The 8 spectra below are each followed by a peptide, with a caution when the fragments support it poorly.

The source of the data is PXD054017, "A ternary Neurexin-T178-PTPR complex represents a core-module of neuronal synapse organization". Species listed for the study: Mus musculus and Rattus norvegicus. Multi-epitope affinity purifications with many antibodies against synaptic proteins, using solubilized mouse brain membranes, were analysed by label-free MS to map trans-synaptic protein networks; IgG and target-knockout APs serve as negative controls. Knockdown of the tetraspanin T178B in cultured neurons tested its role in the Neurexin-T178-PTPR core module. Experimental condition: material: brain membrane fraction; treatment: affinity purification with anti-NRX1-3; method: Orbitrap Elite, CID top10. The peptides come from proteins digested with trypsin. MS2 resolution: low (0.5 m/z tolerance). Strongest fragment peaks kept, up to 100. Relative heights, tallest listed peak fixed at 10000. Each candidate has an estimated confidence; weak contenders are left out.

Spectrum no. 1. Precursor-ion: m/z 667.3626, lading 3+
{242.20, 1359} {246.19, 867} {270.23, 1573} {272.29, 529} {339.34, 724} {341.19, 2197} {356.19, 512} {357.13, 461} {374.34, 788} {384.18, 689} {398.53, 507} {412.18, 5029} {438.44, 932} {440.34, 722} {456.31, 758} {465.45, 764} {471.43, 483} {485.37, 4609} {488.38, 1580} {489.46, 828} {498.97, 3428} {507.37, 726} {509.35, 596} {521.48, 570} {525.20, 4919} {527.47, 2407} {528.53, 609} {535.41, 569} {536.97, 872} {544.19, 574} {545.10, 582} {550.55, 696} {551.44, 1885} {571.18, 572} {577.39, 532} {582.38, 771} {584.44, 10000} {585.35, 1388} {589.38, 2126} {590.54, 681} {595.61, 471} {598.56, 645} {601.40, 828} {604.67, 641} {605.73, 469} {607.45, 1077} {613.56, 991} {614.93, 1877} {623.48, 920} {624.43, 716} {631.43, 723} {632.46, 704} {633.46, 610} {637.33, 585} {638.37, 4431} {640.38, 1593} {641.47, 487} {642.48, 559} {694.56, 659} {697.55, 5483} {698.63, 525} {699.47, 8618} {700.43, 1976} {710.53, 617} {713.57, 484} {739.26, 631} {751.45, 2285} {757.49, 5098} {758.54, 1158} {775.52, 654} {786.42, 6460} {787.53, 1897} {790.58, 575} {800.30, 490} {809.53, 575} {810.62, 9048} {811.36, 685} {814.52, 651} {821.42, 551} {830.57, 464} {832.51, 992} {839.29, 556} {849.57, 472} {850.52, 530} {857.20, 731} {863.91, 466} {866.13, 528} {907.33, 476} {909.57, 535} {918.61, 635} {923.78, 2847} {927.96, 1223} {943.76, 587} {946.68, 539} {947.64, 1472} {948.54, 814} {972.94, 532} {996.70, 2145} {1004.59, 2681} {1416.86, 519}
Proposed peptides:
#1 [+57.0215]-VLAFTSVGDGPLSDPIQVK (moderate)
Peak annotations:
246.19	y2
374.34	y3
584.44	y5
699.47	y6
786.42	y7
996.70	y9
498.97	y9^2+
527.47	y10^2+
613.56	y12^2+
830.57	y16^2+
866.13	y17^2+
270.23	b2
341.19	b3
488.38	b4
589.38	b5
775.52	b7
832.51	b8
947.64	b9
1004.59	b10
551.44	b11^2+
1416.86	b14
927.96	b18^2+
697.55	y14-H2O^2+
242.20	a2
585.35	y5 M+1
590.54	b5 M+1
700.43	y6 M+1
787.53	y7 M+1
948.54	b9 M+1

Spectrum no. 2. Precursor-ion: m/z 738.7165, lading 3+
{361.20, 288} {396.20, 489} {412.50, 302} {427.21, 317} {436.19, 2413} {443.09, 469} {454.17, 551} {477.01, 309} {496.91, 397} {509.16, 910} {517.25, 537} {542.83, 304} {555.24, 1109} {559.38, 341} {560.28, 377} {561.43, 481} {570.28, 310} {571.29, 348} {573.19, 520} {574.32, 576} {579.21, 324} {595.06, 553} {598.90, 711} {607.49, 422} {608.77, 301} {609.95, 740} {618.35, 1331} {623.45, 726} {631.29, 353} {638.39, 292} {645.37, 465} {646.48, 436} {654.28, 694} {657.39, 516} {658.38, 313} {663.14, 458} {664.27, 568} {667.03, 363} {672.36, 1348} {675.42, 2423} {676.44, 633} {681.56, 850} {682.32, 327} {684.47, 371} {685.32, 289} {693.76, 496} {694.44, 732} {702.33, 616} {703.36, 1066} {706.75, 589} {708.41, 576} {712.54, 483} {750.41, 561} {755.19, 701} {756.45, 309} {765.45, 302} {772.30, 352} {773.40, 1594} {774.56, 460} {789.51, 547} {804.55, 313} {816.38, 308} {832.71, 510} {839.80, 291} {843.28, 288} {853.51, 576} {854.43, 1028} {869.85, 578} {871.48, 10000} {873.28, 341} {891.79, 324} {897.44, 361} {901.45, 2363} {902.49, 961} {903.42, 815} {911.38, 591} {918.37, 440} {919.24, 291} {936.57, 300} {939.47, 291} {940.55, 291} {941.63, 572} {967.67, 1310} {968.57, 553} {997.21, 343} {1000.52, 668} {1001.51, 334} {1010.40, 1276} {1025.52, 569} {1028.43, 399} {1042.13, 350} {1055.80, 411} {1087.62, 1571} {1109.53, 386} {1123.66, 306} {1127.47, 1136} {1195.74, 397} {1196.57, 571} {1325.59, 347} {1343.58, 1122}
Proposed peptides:
#1 D[-18.0106]VVM[+15.9949]TQTPASVSEPVGGTVTIK (weak)
#2 DVVM[+15.9949]T[-18.0106]QTPASVSEPVGGTVTIK (very weak)
Peak annotations (best match):
361.20	y3
561.43	y5
618.35	y6
675.42	y7
871.48	y9
1087.62	y11
773.40	b7
1028.43	b10
1127.47	b11
1343.58	b13
657.39	y7-H2O
854.43	y9-NH3
654.28	b6-H2O
1010.40	b10-H2O
555.24	b11-H2O^2+
436.19	y9^2+ or b8^2+
672.36	b6 or b13^2+
676.44	y7 M+1

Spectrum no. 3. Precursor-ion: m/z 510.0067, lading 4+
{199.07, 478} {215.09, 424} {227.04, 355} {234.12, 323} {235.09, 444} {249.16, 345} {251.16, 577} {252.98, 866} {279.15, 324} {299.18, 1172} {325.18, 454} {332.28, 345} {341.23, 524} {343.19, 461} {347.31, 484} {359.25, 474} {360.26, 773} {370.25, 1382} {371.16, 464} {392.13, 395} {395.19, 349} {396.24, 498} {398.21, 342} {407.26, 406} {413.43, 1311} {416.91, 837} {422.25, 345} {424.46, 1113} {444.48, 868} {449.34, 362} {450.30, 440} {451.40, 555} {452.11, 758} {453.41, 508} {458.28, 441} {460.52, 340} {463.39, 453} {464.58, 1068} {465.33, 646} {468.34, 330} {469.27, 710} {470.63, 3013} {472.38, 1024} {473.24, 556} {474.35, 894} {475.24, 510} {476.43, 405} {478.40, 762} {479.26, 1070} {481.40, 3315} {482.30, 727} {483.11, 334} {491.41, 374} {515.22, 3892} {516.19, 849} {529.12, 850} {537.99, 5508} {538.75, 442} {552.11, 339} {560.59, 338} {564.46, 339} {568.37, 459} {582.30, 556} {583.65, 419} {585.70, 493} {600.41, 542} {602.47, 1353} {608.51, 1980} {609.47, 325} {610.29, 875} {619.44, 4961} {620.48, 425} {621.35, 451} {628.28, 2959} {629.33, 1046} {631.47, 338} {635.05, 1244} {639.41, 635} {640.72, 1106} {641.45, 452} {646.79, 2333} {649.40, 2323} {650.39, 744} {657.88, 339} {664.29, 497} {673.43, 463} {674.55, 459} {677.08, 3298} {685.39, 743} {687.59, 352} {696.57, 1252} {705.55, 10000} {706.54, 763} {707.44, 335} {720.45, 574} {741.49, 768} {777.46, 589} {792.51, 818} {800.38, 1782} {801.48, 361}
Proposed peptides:
#1 VDSSS[-18.0106]GLGDYLELHIHQGK (very weak)
#2 VDS[-18.0106]SSGLGDYLELHIHQGK (very weak)
#3 VDSS[-18.0106]SGLGDYLELHIHQGK (very weak)
#4 VD[-18.0106]SSSGLGDYLELHIHQGK (very weak)
Peak annotations (best match):
332.28	y3
469.27	y4
582.30	y5
416.91	y7^2+
481.40	y8^2+
537.99	y9^2+
619.44	y10^2+
413.43	y10^3+
677.08	y11^2+
705.55	y12^2+
470.63	y12^3+
608.51	y17^3+
646.79	y18^3+
215.09	b2
458.28	b5
515.22	b6
628.28	b7
685.39	b8
800.38	b9
610.29	b7-H2O or y10-H2O^2+
516.19	b6 M+1
629.33	b7 M+1
801.48	b9 M+1

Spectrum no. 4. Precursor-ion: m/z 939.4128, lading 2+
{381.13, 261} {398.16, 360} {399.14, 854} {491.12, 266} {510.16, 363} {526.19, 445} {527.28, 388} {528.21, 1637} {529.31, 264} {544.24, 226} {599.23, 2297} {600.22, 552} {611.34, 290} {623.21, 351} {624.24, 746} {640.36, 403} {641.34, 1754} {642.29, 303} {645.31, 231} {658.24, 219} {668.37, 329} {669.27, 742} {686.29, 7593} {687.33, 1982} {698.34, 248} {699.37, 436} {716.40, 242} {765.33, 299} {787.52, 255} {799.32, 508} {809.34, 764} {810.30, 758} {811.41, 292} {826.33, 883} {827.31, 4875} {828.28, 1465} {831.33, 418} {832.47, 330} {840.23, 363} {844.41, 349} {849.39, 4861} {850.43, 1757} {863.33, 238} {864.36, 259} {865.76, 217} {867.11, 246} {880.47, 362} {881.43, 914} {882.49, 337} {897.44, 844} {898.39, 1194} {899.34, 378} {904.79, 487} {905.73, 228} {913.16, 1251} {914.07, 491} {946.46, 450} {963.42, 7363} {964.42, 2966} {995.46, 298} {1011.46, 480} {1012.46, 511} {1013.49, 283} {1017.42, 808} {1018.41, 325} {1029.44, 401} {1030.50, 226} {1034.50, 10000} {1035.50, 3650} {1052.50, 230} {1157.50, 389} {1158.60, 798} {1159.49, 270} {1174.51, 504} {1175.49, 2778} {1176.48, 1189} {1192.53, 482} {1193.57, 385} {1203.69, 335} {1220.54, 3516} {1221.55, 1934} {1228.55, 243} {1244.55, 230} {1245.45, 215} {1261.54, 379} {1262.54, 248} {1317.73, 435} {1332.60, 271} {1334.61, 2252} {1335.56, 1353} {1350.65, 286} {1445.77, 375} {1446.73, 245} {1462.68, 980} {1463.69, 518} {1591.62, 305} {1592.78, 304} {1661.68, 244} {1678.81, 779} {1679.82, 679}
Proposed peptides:
#1 QASEQNWANYSAE[-18.0106]QNR (weak)
Peak annotations:
528.21	y4
599.23	y5
686.29	y6
849.39	y7
963.42	y8
1034.50	y9
1220.54	y10
1334.61	y11
1462.68	y12
1591.62	y13
1678.81	y14
544.24	b5
658.24	b6
844.41	b7
1029.44	b9
1192.53	b10
1350.65	b12
510.16	y4-H2O
669.27	y6-NH3
946.46	y8-NH3
1017.42	y9-NH3
1661.68	y14-NH3
398.16	b4-H2O
399.14	b4-NH3
526.19	b5-H2O
640.36	b6-H2O
641.34	b6-NH3
826.33	b7-H2O
827.31	b7-NH3
897.44	b8-H2O
898.39	b8-NH3
1011.46	b9-H2O
1012.46	b9-NH3
1174.51	b10-H2O
1175.49	b10-NH3
1261.54	b11-H2O
1332.60	b12-H2O
529.31	y4 M+1
600.22	y5 M+1
642.29	b6-NH3 M+1
687.33	y6 M+1
828.28	b7-NH3 M+1
850.43	y7 M+1
899.34	b8-NH3 M+1
964.42	y8 M+1
1013.49	b9-NH3 M+1
1018.41	y9-NH3 M+1
1030.50	b9 M+1
1035.50	y9 M+1
1176.48	b10-NH3 M+1
1193.57	b10 M+1
1221.55	y10 M+1
1335.56	y11 M+1
1463.69	y12 M+1
1592.78	y13 M+1
1679.82	y14 M+1

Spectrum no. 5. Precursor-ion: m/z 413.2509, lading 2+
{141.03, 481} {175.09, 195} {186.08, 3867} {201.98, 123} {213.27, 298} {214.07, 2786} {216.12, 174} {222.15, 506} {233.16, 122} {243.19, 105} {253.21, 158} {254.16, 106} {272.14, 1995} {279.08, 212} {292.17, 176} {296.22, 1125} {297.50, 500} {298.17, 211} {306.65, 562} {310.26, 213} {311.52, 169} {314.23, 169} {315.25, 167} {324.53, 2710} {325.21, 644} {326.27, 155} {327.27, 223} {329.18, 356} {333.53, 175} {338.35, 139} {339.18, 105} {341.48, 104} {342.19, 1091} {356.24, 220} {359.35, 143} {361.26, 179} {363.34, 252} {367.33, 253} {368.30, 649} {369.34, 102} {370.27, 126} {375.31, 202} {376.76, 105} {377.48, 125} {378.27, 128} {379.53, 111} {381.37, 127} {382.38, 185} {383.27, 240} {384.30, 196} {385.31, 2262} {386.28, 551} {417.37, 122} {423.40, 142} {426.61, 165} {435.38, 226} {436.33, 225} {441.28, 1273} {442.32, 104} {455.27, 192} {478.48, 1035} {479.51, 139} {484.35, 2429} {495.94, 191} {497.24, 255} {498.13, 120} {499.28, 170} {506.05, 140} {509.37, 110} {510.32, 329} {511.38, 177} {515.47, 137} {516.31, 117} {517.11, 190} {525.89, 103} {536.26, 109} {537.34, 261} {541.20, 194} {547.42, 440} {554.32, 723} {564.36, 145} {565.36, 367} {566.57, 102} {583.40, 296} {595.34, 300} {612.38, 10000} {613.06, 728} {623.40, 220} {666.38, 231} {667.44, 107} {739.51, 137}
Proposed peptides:
#1 [+57.0215]-GVQVLPR (moderate)
Peak annotations:
272.14	y2
385.31	y3
484.35	y4
612.38	y5
306.65	y5^2+
356.24	y6^2+
214.07	b2
342.19	b3
441.28	b4
554.32	b5
367.33	y3-H2O
368.30	y3-NH3
595.34	y5-NH3
325.21	b3-NH3
537.34	b5-NH3
186.08	a2
623.40	a6
369.34	y3-NH3 M+1
386.28	y3 M+1
442.32	b4 M+1

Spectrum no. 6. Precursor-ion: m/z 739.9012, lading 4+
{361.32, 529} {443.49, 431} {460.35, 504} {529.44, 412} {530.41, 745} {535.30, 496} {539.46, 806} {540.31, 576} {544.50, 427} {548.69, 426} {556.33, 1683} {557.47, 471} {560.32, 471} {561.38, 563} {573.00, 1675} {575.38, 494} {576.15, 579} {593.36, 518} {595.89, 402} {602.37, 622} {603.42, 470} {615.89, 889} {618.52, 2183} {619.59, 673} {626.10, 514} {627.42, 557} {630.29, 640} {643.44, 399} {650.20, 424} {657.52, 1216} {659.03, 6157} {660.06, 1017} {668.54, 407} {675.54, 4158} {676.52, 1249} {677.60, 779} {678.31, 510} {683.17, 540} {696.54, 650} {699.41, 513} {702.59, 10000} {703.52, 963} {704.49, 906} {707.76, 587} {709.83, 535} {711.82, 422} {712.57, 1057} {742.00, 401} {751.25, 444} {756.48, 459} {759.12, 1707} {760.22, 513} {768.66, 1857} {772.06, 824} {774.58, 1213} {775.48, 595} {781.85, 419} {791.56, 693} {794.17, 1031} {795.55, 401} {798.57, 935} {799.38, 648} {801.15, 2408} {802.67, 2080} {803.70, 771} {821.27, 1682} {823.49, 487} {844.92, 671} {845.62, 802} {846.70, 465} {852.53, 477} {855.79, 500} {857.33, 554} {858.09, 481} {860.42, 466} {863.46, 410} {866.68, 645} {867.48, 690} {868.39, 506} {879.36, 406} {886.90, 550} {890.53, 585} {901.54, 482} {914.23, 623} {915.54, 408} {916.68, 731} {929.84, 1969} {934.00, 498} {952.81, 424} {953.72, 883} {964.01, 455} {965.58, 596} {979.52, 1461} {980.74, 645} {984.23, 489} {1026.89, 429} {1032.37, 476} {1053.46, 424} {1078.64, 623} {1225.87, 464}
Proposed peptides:
#1 LLSQNPPSQIFQSLSGN[+0.9840]GRPLQPLAHR (strong)
Peak annotations:
593.36	y5
573.00	y10^2+
659.03	y12^2+
702.59	y13^2+
759.12	y14^2+
802.67	y15^2+
801.15	y22^3+
556.33	b5
965.58	b9
1078.64	b10
821.27	b15^2+
557.47	b5 M+1

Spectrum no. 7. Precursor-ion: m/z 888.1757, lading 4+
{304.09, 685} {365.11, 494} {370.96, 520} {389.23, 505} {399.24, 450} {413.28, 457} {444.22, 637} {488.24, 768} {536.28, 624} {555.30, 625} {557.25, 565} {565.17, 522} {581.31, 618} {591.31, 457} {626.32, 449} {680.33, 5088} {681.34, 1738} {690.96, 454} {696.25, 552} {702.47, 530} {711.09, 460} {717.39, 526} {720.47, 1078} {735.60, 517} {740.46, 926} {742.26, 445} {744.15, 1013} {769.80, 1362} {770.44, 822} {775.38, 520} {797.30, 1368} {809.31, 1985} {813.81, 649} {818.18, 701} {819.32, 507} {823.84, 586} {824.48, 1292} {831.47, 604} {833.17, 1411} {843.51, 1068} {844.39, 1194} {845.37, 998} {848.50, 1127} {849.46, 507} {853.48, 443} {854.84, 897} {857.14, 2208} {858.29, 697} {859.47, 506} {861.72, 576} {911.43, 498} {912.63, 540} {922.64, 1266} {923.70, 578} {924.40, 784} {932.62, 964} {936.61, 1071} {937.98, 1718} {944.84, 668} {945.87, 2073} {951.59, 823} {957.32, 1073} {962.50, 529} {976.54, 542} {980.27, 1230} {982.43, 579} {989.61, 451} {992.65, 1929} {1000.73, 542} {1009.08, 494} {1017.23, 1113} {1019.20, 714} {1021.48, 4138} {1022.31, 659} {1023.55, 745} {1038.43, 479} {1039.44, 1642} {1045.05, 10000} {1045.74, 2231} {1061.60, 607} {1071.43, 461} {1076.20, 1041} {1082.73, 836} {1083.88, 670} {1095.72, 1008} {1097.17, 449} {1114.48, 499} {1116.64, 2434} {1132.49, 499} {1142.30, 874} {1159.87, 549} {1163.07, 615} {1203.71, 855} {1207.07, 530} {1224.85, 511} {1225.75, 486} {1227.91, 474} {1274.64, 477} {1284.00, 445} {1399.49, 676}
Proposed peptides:
#1 SDTIASYELVYRDGDQGEEQRITIEPGTSYR selected as M+1 (very strong)
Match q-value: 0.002
Peak annotations:
680.33	y6
809.31	y7
922.64	y8
1023.55	y9
932.62	y16^2+
1076.20	y19^2+
769.80	y20^3+
857.14	y22^3+
937.98	y24^3+
1021.48	y26^3+
1045.05	y27^3+
1082.73	y28^3+
304.09	b3
488.24	b5
980.27	b9
843.51	b15^2+
1207.07	b21^2+
957.32	b25^3+
1274.64	y11-H2O
399.24	b4-H2O
557.25	b6-H2O
962.50	b9-H2O
681.34	y6 M+1
923.70	y8 M+1

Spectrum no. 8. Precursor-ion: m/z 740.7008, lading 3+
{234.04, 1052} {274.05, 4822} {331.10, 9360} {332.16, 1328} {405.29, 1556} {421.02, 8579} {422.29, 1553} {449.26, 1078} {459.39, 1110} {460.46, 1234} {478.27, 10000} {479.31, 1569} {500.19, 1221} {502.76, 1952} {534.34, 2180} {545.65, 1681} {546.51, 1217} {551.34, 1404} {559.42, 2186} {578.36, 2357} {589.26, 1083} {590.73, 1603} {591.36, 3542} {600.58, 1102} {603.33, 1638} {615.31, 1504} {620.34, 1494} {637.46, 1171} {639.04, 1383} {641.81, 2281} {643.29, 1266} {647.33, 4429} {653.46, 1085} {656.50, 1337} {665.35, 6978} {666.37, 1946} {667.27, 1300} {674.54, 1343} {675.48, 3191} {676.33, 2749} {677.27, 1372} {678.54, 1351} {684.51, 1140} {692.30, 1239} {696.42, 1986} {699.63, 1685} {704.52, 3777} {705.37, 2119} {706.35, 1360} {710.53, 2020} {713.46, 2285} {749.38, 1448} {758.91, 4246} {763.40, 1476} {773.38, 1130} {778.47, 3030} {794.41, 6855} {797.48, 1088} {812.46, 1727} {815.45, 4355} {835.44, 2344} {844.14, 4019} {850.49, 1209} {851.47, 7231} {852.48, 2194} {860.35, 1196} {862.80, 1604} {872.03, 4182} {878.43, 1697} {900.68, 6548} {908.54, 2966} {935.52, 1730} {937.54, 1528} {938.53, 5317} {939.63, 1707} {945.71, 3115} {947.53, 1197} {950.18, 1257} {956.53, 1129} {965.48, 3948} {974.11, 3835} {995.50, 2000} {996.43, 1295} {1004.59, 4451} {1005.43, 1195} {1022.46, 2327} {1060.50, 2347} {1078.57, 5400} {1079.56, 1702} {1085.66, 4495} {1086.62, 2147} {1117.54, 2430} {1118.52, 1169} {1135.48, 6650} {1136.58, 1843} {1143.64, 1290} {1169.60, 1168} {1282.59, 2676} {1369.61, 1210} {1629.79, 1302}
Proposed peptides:
#1 IYQGTEAD[+57.0215]SIFSGFLIFPSA (weak)
Peak annotations:
274.05	y3
421.02	y4
534.34	y5
647.33	y6
794.41	y7
851.47	y8
938.53	y9
1085.66	y10
405.29	b3
692.30	b6
763.40	b7
935.52	b8
1135.48	b10
1282.59	b11
641.81	b11^2+
1369.61	b12
844.14	b15^2+
900.68	b16^2+
974.11	b17^2+
559.42	b10-H2O^2+
778.47	b14-H2O^2+
1022.46	b9 or b18^2+
852.48	y8 M+1
939.63	y9 M+1
1086.62	y10 M+1
1136.58	b10 M+1